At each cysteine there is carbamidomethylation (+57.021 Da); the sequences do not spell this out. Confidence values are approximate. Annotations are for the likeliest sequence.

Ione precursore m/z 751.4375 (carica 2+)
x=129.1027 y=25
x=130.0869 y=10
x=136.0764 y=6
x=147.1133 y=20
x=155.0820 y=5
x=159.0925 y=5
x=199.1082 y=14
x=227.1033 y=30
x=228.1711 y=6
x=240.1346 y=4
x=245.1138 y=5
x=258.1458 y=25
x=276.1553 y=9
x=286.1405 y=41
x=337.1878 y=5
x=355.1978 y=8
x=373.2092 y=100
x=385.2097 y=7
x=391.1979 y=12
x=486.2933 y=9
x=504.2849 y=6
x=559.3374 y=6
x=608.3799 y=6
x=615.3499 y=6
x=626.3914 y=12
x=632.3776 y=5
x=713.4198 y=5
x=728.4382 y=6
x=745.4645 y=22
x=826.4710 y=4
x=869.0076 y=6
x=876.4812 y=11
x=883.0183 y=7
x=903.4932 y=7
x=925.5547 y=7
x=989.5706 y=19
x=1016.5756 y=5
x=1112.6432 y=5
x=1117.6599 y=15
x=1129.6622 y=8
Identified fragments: [(129.10, "a1"), (130.09, "y1-17"), (136.08, "imm Y"), (147.11, "y1"), (199.11, "internal-PE-28"), (227.10, "internal-PE"), (228.17, "internal-VK"), (258.15, "a2"), (276.16, "y2"), (286.14, "b2"), (355.20, "y3-18"), (373.21, "y3"), (385.21, "b3"), (391.20, "internal-LYN"), (486.29, "y4"), (504.28, "internal-LYNL"), (559.34, "y9^2"), (608.38, "b5-18"), (626.39, "b5"), (713.42, "y6"), (876.48, "y7"), (903.49, "b7"), (989.57, "y8"), (1016.58, "b8"), (1112.64, "b9-17"), (1117.66, "y9"), (1129.66, "b9")]
Peptide candidates:
#1 [Carbamyl]-IEVKLYNLLPEK	99%
Modifications: carbamylation on the N-terminus | Molecular formula: C70H116N16O20 | Bond coverage: 10 of 11 | Stretches of unproven order: I1-E2

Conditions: Sample organism: Homo sapiens. Fragmented using HCD.